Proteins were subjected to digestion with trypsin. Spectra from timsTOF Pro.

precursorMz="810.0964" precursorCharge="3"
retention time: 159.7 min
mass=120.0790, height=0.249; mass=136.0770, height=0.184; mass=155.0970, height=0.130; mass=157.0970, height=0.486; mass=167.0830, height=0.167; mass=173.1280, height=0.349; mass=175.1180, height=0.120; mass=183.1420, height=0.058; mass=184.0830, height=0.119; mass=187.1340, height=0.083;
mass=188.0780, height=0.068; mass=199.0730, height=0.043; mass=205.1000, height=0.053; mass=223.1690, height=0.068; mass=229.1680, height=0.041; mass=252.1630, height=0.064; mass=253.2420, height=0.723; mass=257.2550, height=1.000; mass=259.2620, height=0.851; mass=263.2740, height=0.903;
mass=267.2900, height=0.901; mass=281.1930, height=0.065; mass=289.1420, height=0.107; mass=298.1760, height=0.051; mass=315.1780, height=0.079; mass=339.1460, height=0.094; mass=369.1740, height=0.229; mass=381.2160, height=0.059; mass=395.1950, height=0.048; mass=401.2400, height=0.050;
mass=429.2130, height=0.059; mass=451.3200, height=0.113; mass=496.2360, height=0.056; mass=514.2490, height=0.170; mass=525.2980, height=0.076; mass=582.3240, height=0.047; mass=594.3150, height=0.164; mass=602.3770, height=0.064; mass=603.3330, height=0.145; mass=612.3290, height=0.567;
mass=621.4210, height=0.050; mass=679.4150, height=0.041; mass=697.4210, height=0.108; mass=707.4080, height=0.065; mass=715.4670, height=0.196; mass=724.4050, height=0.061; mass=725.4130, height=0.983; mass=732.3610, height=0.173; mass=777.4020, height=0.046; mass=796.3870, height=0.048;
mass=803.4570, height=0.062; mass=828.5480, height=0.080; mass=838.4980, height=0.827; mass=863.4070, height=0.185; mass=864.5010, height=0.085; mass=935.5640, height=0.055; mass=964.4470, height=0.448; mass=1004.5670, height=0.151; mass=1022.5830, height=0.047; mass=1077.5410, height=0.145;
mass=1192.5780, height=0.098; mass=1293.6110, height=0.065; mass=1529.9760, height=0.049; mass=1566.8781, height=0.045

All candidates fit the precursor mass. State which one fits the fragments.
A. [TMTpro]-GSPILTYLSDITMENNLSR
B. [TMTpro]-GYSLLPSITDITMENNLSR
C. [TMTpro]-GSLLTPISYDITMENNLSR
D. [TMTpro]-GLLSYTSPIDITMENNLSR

B; [TMTpro]-GYSLLPSITDITMENNLSR. The b and y ion matches total 6 for A, 12 for B, 6 for C and 7 for D.

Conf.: 0.99
Marked peaks:
136.0770  imm Y
175.1180  y1+
298.1760  int LPS
514.2490  int PSITD
525.2980  b2+
594.3150  b3-H2O+
612.3290  b3+
697.4210  a4+
707.4080  b4-H2O+
725.4130  b4+
732.3610  y6+
838.4980  b5+
863.4070  y7+
935.5640  b6+
964.4470  y8+
1004.5670  b7-H2O+
1022.5830  b7+
1077.5410  y9+
1293.6110  y11+